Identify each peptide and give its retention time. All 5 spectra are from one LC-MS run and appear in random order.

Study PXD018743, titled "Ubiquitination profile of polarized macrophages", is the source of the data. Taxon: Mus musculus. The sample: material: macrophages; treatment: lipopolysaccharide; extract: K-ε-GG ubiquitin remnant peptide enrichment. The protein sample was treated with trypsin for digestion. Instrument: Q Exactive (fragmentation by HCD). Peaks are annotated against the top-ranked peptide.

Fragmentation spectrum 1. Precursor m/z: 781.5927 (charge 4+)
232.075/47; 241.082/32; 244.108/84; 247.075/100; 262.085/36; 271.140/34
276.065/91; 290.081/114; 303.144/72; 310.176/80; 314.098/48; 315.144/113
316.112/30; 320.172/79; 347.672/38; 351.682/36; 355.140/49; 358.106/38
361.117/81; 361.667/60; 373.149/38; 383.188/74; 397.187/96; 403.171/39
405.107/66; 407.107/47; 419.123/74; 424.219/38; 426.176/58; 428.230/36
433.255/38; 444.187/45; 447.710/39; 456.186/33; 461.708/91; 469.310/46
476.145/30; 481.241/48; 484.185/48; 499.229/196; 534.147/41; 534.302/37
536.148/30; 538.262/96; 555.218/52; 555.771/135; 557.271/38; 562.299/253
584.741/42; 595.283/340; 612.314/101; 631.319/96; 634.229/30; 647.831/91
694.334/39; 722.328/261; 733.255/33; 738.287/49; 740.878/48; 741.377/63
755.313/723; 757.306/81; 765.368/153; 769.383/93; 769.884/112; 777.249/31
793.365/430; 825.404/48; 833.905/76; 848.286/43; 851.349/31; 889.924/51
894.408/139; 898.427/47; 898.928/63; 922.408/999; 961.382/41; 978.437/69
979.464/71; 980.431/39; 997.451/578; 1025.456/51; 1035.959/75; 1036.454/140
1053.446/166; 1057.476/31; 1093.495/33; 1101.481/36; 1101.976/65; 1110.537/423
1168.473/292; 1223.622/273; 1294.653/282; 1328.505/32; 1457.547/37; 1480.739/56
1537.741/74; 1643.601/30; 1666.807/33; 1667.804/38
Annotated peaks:
310.176,y2
424.219,y3
481.241,y4
538.262,y5
595.283,y6
755.313,y7
997.451,y8
499.229,y8^2
1110.537,y9
555.771,y9^2
1223.622,y10
612.314,y10^2
1294.653,y11
647.831,y11^2
1480.739,y12
740.878,y12^2
1537.741,y13
769.383,y13^2
1666.807,y14
833.905,y14^2
898.427,y15^2
978.437,y16^2
1035.959,y17^2
1101.481,y18^2
320.172,b2
433.255,b3
562.299,b4
722.328,b5
361.667,b5^2
793.365,b6
397.187,b6^2
922.408,b7
461.708,b7^2
1053.446,b8
1168.473,b9
584.741,b9^2
1328.505,b10
1457.547,b11
1643.601,b13
738.287,y7-NH3
980.431,y8-NH3
303.144,b2-NH3
534.302,a4
694.334,a5
765.368,a6
894.408,a7
1025.456,a8
232.075,int(C(+57.02)A)
244.108,int(GW)
247.075,int(MD)
262.085,int(EC(+57.02)-CO)
276.065,int(DC(+57.02))
290.081,int(EC(+57.02))
315.144,int(GWA)
316.112,int(EEG)
355.140,int(EGW-H2O)
361.117,int(EC(+57.02)A)
373.149,int(EGW)
405.107,int(DC(+57.02)E)
407.107,int(MDC(+57.02))
419.123,int(C(+57.02)EE)
428.230,int(GWAL)
444.187,int(EGWA)
469.310,int(LLK(+114.04))
476.145,int(C(+57.02)EEG)
534.147,int(DC(+57.02)EE)
536.148,int(EMDC(+57.02))
741.377,y12^2 iso1
769.884,y13^2 iso1
898.928,y15^2 iso1
1036.454,y17^2 iso1
1101.976,y18^2 iso1
1667.804,y14 iso1
Possible identities:
- YRLEC(+57.02)AEMDC(+57.02)EEGWALLK(+114.04)C(+57.02)GGGNYK | 0.99
tR = 65.1 min

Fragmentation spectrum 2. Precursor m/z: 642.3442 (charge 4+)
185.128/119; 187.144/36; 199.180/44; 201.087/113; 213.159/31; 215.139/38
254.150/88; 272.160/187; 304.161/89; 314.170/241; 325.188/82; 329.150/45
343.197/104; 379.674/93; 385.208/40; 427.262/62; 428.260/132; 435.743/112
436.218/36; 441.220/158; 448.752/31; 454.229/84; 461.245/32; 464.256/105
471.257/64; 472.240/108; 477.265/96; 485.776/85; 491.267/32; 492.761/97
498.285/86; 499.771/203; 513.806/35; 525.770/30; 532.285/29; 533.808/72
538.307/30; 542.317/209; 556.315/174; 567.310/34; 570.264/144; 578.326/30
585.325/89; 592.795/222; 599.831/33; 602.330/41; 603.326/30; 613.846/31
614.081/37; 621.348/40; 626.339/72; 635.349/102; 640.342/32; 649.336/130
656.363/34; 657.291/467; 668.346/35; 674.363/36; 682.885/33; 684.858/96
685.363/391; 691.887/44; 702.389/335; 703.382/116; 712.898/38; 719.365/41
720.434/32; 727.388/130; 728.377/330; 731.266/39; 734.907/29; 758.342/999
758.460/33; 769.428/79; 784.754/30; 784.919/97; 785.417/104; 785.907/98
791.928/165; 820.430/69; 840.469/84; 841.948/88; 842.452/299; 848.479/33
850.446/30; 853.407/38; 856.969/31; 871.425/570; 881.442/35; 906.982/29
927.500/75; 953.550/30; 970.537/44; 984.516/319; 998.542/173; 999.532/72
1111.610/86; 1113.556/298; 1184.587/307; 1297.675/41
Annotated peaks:
304.161,y2
441.220,y3
570.264,y4
657.291,y5
329.150,y5^2
758.342,y6
379.674,y6^2
871.425,y7
436.218,y7^2
984.516,y8
492.761,y8^2
1113.556,y9
1184.587,y10
592.795,y10^2
1297.675,y11
649.336,y11^2
684.858,y12^2
728.377,y13^2
784.919,y14^2
820.430,y15^2
272.160,b3
428.260,b4
556.315,b5
685.363,b6
927.500,b7
464.256,b7^2
998.542,b8
499.771,b8^2
1111.610,b9
599.831,b10^2
635.349,b11^2
691.887,b12^2
791.928,b14^2
848.479,b15^2
853.407,y7-H2O
640.342,y11-H2O^2
719.365,y13-H2O^2
254.150,b3-H2O
538.307,b5-H2O
668.346,b6-NH3
491.267,b8-NH3^2
626.339,b11-H2O^2
682.885,b12-H2O^2
970.537,a8
185.128,int(AL)
187.144,int(LT-CO)
201.087,int(AE)
215.139,int(LT)
314.170,int(IAE)
343.197,int(ALSA)
385.208,int(AIAE)
785.417,y14^2 iso1
Possible identities:
- SALRQEK(+114.04)ALSAIAELLTSEHER | 0.99
tR = 71.4 min

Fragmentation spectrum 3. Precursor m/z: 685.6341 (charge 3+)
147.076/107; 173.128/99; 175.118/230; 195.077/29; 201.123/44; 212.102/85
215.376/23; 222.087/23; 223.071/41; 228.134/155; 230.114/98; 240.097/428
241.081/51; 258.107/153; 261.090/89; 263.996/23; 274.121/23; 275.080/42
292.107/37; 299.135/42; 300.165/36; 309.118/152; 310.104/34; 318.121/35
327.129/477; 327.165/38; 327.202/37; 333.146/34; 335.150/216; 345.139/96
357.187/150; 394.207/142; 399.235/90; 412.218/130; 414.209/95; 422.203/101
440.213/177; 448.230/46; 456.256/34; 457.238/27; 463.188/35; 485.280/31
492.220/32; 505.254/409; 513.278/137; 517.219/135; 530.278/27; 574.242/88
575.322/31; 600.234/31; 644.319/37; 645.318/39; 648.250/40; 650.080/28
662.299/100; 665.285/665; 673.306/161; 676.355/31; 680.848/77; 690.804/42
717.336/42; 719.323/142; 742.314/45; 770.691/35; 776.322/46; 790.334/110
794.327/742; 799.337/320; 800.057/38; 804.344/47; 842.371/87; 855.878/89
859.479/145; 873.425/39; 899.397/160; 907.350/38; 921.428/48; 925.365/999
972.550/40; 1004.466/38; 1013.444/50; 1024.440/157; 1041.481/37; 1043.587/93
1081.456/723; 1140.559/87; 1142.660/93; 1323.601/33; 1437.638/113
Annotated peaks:
175.118,y1
335.150,y2
448.230,y3
505.254,y4
665.285,y5
333.146,y5^2
794.327,y6
925.365,y7
463.188,y7^2
1024.440,y8
1081.456,y9
1323.601,y10
662.299,y10^2
690.804,y11^2
1437.638,y12
719.323,y12^2
799.337,y13^2
855.878,y14^2
899.397,y15^2
258.107,b2
345.139,b3
318.121,y2-NH3
776.322,y6-H2O
907.350,y7-H2O
790.334,y13-H2O^2
240.097,b2-H2O
241.081,b2-NH3
327.129,b3-H2O
440.213,b4-H2O
1013.444,b9-H2O
230.114,a2
173.128,int(SL-CO)
201.123,int(SL)
261.090,int(ME)
274.121,int(LC(+57.02))
275.080,int(C(+57.02)GG)
300.165,int(GK(+114.04))
357.187,int(GGK(+114.04))
399.235,int(K(+114.04)GV)
414.209,int(GGK(+114.04)G)
456.256,int(GK(+114.04)GV)
517.219,int(C(+57.02)GGK(+114.04))
530.278,int(K(+114.04)GVM)
Possible identities:
- EQSLC(+57.02)GGK(+114.04)GVMEC(+57.02)GIC(+57.02)R | 0.99
tR = 43.0 min

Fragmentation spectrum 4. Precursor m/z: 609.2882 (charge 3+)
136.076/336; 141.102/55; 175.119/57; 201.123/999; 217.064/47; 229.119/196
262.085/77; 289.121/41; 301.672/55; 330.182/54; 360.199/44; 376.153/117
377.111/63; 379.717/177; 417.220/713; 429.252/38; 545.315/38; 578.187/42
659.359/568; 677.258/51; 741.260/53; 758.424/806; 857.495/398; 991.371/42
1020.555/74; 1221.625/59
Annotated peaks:
175.119,y1
360.199,y3
417.220,y4
659.359,y5
330.182,y5^2
758.424,y6
379.717,y6^2
857.495,y7
429.252,y7^2
1020.555,y8
1221.625,y10
229.119,b2
376.153,b3
201.123,a2
262.085,int(M(+15.99)N)
377.111,int(M(+15.99)ND)
136.076,imm Y
Possible identities:
- DIM(+15.99)NDSNYVVK(+114.04)GNAR | 0.99
tR = 35.9 min

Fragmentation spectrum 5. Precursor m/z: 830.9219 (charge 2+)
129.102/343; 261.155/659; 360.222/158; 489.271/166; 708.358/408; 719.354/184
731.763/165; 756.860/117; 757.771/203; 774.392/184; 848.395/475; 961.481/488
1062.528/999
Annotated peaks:
261.155,y2
360.222,y3
489.271,y4
719.354,y6
848.395,y7
961.481,y8
1062.528,y9
129.102,y1-H2O
708.358,y11-NH3^2
Possible identities:
- LDQK(+114.04)TIETEEVNK | 0.99
tR = 34.7 min